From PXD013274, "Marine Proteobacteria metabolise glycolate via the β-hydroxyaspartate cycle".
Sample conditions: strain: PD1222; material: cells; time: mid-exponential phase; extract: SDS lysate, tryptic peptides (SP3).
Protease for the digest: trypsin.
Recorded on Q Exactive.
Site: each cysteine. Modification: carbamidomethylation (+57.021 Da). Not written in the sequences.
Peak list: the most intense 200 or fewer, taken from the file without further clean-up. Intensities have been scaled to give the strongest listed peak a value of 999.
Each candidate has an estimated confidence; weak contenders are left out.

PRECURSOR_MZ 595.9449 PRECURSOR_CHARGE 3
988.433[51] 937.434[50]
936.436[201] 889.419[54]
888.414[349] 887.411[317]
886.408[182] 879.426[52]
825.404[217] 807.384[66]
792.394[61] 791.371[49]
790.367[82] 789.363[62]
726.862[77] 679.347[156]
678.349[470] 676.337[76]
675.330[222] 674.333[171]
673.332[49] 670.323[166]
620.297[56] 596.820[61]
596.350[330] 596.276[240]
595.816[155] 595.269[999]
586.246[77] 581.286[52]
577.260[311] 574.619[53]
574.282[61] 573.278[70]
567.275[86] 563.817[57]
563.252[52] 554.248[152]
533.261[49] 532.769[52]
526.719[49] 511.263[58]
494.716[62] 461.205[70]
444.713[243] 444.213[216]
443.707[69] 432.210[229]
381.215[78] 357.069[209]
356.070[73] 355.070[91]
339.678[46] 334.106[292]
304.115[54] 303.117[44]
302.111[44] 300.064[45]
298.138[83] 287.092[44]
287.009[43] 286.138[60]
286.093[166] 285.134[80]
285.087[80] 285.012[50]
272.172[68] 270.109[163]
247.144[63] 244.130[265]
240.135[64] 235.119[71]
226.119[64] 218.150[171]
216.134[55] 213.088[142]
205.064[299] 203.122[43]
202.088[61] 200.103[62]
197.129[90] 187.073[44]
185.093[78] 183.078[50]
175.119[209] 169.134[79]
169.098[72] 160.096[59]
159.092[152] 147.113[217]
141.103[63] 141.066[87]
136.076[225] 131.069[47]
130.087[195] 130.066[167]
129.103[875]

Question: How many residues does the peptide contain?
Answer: Residue count: 16.

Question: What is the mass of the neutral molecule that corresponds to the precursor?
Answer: Neutral mass = 3 × (m/z − 1.00728) = 1784.813 Da.

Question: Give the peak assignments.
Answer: 147.113 = y1 +K; 218.150 = y2 +A; 381.215 = y3 +Y; 678.349 = y6 +PAE; 339.678 = y6++; 807.384 = y7 +E; 936.436 = y8 +E; 532.769 = y9++ +K; 670.323 = y12++ +TSS; 726.862 = y13++ +L; 205.064 = b2 +M[+15.9949]G; 334.106 = b3 +E; 129.103 = y1-H2O; 130.087 = y1-NH3; 790.367 = y7-NH3; 567.275 = y10-H2O++; 141.066 = b2-CH4SO; 270.109 = b3-CH4SO; 298.138 = int. EPA; 432.210 = int. SSKE; 461.205 = int. PAEY; 136.076 = imm(Y); 679.347 = y6 iso1; 791.371 = y7-NH3 iso1; 937.434 = y8 iso1

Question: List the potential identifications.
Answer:
1. M[+15.9949]GELTSSKEEPAEYAK 99%

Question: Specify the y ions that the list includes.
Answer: y1, y2, y3, y6, y7, y8, y9, y12 and y13.

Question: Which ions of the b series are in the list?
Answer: b2 and b3.

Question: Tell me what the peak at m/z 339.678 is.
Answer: mz=339.678; ion=y6++; description=the last 6 residues (PAEYAK), charge 2+

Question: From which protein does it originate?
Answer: Phasin (Pden_0959, A1B0M6), residues 65 to 80.